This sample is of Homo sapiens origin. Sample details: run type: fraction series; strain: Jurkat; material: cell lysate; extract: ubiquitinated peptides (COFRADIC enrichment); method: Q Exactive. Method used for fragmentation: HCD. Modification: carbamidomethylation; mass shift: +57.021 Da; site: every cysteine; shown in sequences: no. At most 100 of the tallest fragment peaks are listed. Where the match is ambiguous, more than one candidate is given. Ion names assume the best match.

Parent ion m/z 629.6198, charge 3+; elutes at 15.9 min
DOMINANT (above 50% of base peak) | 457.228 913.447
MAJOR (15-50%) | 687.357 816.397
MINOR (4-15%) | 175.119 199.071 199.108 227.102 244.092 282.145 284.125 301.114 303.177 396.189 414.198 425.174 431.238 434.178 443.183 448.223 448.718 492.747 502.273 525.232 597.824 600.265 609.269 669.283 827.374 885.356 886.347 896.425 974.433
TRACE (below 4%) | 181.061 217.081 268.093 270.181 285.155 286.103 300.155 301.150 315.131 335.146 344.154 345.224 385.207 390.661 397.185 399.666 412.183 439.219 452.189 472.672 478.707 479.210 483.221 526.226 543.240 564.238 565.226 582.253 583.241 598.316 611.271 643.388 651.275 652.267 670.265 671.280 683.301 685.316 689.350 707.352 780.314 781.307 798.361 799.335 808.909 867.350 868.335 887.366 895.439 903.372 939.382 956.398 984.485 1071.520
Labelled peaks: 175.119 y1 +R; 303.177 y2 +Q; 431.238 y3 +Q; 502.273 y4 +A; 687.357 y6 +GQ; 816.397 y7 +E; 913.447 y8 +P; 457.228 y8 2+; 984.485 y9 +A; 492.747 y9 2+; 1071.520 y10 +S; 300.155 b2 +[Acetyl]-EK; 414.198 b3 +N; 543.240 b4 +E; 600.265 b5 +G; 344.154 b6 2+ +S; 903.372 b8 +ES; 452.189 b8 2+; 895.439 y8-H2O; 896.425 y8-NH3; 448.223 y8-H2O 2+; 448.718 y8-NH3 2+; 282.145 b2-H2O; 396.189 b3-H2O; 525.232 b4-H2O; 582.253 b5-H2O; 583.241 b5-NH3; 669.283 b6-H2O; 670.265 b6-NH3; 335.146 b6-H2O 2+; 399.666 b7-H2O 2+; 885.356 b8-H2O; 886.347 b8-NH3; 443.183 b8-H2O 2+; 956.398 b9-H2O; 478.707 b9-H2O 2+; 199.071 int(SE-H2O); 199.108 int(PE-CO); 217.081 int(SE); 227.102 int(PE); 244.092 int(NE); 284.125 int(PEG); 301.114 int(NEG); 315.131 int(EGQ); 412.183 int(PEGQ); 483.221 int(PEGQA); 479.210 b9-H2O 2+ 13C
Best candidate: [Acetyl]-EKNEGSESAPEGQAQQR
Est. probability: 99%
Modified residues: acetylation on the N-terminus
Molecular formula: C74H119N25O33
Calculated monoisotopic mass: 1885.8402 Da
Mass error: -1.4 ppm
Observed mass: 1885.838 Da